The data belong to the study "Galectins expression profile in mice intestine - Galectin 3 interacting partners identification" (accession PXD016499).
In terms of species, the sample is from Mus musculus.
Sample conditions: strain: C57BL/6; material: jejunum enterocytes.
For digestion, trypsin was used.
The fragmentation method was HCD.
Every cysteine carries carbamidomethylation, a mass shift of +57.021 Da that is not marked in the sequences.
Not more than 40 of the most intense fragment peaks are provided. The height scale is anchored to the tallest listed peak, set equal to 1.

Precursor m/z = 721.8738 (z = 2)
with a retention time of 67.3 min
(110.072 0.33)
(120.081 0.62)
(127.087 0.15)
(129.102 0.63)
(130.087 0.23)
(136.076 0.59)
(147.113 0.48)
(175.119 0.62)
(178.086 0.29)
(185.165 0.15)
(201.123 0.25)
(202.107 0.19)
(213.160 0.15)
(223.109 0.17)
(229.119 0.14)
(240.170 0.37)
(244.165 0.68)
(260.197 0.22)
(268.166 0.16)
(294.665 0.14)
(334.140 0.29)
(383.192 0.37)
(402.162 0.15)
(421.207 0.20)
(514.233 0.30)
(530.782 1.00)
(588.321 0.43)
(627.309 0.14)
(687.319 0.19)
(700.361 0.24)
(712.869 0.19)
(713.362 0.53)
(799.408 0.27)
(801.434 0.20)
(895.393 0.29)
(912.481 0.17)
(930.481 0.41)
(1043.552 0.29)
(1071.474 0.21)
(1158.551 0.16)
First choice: [Delta:H(2)C(2)]-QLDMILDEQRR [fairly high, 90%]
Modified residues: an acetaldehyde adduct on the N-terminus | Monoisotopic mass: 1441.7347 Da | Precursor mass error: -1.2 ppm | Backbone bonds with an ion: 5 of 10 | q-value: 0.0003 | Protein match: Protein ERGIC-53 (Lman1, Q9D0F3) | Observed mass: 1441.733 Da
Peak labels:
(110.072 0.33) = unknown
(120.081 0.62) = unknown
(127.087 0.15) = a1
(129.102 0.63) = unknown
(130.087 0.23) = unknown
(136.076 0.59) = unknown
(147.113 0.48) = unknown
(175.119 0.62) = y1
(178.086 0.29) = unknown
(185.165 0.15) = unknown
(201.123 0.25) = unknown
(202.107 0.19) = unknown
(213.160 0.15) = unknown
(223.109 0.17) = unknown
(229.119 0.14) = unknown
(240.170 0.37) = a2
(244.165 0.68) = unknown
(260.197 0.22) = unknown
(268.166 0.16) = b2
(294.665 0.14) = unknown
(334.140 0.29) = unknown
(383.192 0.37) = b3
(402.162 0.15) = unknown
(421.207 0.20) = unknown
(514.233 0.30) = b4
(530.782 1.00) = y8++
(588.321 0.43) = y4
(627.309 0.14) = unknown
(687.319 0.19) = unknown
(700.361 0.24) = unknown
(712.869 0.19) = precursor-H2O++
(713.362 0.53) = precursor-NH3++
(799.408 0.27) = y6-NH3
(801.434 0.20) = unknown
(895.393 0.29) = unknown
(912.481 0.17) = unknown
(930.481 0.41) = unknown
(1043.552 0.29) = unknown
(1071.474 0.21) = unknown
(1158.551 0.16) = y9-NH3